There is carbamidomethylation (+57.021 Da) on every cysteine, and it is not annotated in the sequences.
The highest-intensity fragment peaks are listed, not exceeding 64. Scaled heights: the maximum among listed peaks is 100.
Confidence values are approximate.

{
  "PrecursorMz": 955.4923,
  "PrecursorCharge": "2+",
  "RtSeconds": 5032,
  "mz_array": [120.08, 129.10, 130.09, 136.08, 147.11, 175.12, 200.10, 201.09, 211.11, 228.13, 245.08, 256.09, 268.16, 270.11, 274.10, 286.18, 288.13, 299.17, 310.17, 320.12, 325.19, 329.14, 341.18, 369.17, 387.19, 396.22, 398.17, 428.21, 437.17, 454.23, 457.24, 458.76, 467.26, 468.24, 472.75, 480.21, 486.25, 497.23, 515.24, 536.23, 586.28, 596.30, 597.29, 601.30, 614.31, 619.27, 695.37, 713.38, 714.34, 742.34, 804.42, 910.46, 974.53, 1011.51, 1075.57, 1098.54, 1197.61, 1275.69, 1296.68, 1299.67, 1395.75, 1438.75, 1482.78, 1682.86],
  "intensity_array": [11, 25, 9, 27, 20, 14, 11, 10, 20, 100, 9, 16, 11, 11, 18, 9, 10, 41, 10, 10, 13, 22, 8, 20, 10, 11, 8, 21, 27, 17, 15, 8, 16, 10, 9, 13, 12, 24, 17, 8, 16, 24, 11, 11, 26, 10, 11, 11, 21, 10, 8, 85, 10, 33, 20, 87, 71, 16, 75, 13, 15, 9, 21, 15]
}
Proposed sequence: VQAESVVVSTPVQEFYK, probability 0.99
Modified residues: none
Chemical formula: C87H136N20O28
Theoretical neutral mass: 1908.9833 Da
Error: -6.9 ppm
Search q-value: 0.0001
Source protein: Obscurin (Obscn, A2AAJ9)
Protein's organism: Mus musculus
Observed mass: 1908.970 Da
Order taken from the database: V1-Q2, P11-V12, Q13-E14
Peak identities:
228.13 → b2
1098.54 → y9
910.46 → y7
1296.68 → y11
1197.61 → y10
299.17 → b3
1011.51 → y8
136.08 → Imm-Y
614.31 → b6
129.10 → y1-H2O
497.23 → b5-H2O
596.30 → b6-H2O
329.14 → QAE internal
428.21 → b4
1482.78 → y13
714.34 → y5
211.11 → b2-NH3
147.11 → y1
454.23 → PVQE internal
515.24 → b5
1395.75 → y12
457.24 → y3
1682.86 → y15
325.19 → PVQ internal
695.37 → b7-H2O
200.10 → QA internal
597.29 → b6-NH3
120.08 → Imm-F
268.16 → SVV-H2O internal
713.38 → b7
387.19 → AESV internal
201.09 → AE internal
310.17 → y2
130.09 → y1-NH3
286.18 → SVV internal
Apparently also in the isolation window: SDTGLYSITAVNNLGTASK, charge 2, m/z 956.48; its peaks: y8 804.42, y10 974.53, y11 1075.57, y13 1275.69, y14 1438.75

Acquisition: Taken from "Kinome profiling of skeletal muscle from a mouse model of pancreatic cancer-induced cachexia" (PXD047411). Taxonomy: Mus musculus. The proteins were cleaved with trypsin. Which instrument and fragmentation? Q Exactive HF and HCD.